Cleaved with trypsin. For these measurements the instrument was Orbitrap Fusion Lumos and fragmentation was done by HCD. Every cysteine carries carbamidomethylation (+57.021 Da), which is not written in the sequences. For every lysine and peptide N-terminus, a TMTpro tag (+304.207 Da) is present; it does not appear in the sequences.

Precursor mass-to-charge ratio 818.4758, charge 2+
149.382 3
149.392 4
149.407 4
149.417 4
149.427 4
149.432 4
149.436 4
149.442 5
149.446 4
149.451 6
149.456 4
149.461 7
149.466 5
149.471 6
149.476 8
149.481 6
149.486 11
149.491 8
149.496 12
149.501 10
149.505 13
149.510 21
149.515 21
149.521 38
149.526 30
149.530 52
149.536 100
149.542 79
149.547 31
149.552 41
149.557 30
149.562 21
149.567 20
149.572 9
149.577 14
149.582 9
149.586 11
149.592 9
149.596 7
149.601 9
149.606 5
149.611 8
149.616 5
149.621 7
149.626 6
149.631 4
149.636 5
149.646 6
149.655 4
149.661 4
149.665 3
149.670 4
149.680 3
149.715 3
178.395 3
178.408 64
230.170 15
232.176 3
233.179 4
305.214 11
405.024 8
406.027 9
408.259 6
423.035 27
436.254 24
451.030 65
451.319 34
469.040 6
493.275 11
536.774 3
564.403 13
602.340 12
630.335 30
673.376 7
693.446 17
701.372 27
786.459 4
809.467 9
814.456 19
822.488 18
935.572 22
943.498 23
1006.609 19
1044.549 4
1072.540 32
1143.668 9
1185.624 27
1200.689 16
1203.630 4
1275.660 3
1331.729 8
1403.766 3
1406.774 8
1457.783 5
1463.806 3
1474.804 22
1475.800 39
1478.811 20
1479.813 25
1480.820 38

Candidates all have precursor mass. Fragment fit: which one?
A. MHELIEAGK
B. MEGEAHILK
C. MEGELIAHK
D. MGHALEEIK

MGHALEEIK, candidate D.

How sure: almost certain, 99%
Fragment matches: y1+ (451.319), b7+ (1072.540), b3+ (630.335), b4+ (701.372), b8+ (1185.624), b1+ (436.254), b6+ (943.498), y5+ (935.572), y6+ (1006.609), b5+ (814.456), y4+ (822.488), y3+ (693.446), y8+ (1200.689), y2+ (564.403), a3+ (602.340), b2+ (493.275), intact tag (305.214), p-H2O++ (809.467), y7+ (1143.668), a4+ (673.376), a1+ (408.259), a7+ (1044.549), a5+ (786.459), b7++ (536.774)